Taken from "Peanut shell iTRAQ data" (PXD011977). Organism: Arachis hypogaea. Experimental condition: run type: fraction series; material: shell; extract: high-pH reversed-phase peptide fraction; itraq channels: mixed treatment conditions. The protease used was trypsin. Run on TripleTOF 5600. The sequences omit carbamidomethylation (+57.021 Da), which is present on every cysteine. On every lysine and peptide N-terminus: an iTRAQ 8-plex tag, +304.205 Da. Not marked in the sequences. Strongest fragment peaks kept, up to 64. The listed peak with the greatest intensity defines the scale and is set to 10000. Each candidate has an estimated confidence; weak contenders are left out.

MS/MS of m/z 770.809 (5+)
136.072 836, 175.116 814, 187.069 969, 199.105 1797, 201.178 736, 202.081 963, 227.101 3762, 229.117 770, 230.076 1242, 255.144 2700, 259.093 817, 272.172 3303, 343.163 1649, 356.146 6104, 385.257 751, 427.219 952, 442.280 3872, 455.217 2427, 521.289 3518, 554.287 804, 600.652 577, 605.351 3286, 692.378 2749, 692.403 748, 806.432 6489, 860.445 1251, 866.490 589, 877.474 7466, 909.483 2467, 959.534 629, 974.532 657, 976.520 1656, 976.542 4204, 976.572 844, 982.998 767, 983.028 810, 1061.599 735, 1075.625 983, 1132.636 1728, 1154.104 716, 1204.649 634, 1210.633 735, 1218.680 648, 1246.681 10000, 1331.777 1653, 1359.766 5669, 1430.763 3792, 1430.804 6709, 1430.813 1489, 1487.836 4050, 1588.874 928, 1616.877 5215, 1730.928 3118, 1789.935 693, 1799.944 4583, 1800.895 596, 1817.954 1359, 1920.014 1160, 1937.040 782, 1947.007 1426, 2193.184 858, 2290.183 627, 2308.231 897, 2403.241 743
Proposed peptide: TDSRPSIANLAGENSFIDNLPEEVVANSYGLPR
Confidence in the match: high, 99%
Mods: only the fixed ones
Molecular formula: C160[13C]7H265N46[15N]O57
Cleavages seen: 23 of 32
Stretches of unproven order: T1-D2, S3-I7, I17-N19, P21-E22, E23-V24
Peaks accounted for:
136.072 836 = ?, 175.116 814 = y1, 187.069 969 = ?, 199.105 1797 = ?, 201.178 736 = ?, 202.081 963 = ?, 227.101 3762 = ?, 229.117 770 = ?, 230.076 1242 = ?, 255.144 2700 = y2-17, 259.093 817 = EE internal, 272.172 3303 = y2, 343.163 1649 = IDN internal, 356.146 6104 = PEE internal, 385.257 751 = y3, 427.219 952 = ?, 442.280 3872 = y4, 455.217 2427 = PEEV internal, 521.289 3518 = b2, 554.287 804 = PEEVV internal, 600.652 577 = ?, 605.351 3286 = y5, 692.378 2749 = y6, 692.403 748 = ?, 806.432 6489 = y7, 860.445 1251 = y8-17, 866.490 589 = ?, 877.474 7466 = y8, 909.483 2467 = b15^2, 959.534 629 = ?, 974.532 657 = ?, 976.520 1656 = y9, 976.542 4204 = ?, 976.572 844 = ?, 982.998 767 = b16^2, 983.028 810 = ?, 1061.599 735 = b7, 1075.625 983 = ?, 1132.636 1728 = b8, 1154.104 716 = b19^2, 1204.649 634 = y11, 1210.633 735 = b20^2, 1218.680 648 = a9, 1246.681 10000 = b9, 1331.777 1653 = a10, 1359.766 5669 = b10, 1430.763 3792 = y13, 1430.804 6709 = b11, 1430.813 1489 = ?, 1487.836 4050 = b12, 1588.874 928 = a13, 1616.877 5215 = b13, 1730.928 3118 = b14, 1789.935 693 = b31^2, 1799.944 4583 = b15-18, 1800.895 596 = b15-17, 1817.954 1359 = b15, 1920.014 1160 = ?, 1937.040 782 = ?, 1947.007 1426 = b16-18, 2193.184 858 = ?, 2290.183 627 = b19-17, 2308.231 897 = ?, 2403.241 743 = b20-17